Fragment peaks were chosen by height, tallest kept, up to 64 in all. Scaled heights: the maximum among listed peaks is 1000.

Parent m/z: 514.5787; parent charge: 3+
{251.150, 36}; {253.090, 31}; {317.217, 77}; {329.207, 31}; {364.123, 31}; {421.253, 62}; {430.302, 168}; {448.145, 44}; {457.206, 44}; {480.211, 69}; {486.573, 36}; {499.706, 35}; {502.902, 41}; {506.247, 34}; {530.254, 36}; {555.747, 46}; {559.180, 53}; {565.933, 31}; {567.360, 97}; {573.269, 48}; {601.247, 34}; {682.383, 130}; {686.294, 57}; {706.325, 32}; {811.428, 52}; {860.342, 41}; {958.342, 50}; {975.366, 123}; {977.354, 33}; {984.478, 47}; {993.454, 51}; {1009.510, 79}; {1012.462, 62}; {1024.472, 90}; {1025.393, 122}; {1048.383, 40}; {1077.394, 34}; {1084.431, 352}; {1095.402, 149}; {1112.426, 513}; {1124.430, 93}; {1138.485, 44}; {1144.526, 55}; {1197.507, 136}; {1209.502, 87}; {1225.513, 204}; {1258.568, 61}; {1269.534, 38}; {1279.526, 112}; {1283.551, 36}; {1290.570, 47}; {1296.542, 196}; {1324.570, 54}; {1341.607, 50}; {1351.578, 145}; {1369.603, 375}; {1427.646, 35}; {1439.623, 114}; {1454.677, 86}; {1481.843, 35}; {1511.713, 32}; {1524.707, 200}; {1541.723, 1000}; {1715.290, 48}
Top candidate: no reliable match
Neutral mass: 1540.714 Da

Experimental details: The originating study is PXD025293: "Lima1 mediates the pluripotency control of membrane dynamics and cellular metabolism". The sample material stems from Mus musculus. Sample conditions: treatment: proximity-dependent biotinylation of Lima1 interactors; extract: anti-biotin antibody enrichment of biotinylated peptides. For digestion, trypsin was used. The instrument in this experiment was timsTOF Pro. The peak lists were processed by MaxQuant, which moves fragments of known charge to their 1+ m/z.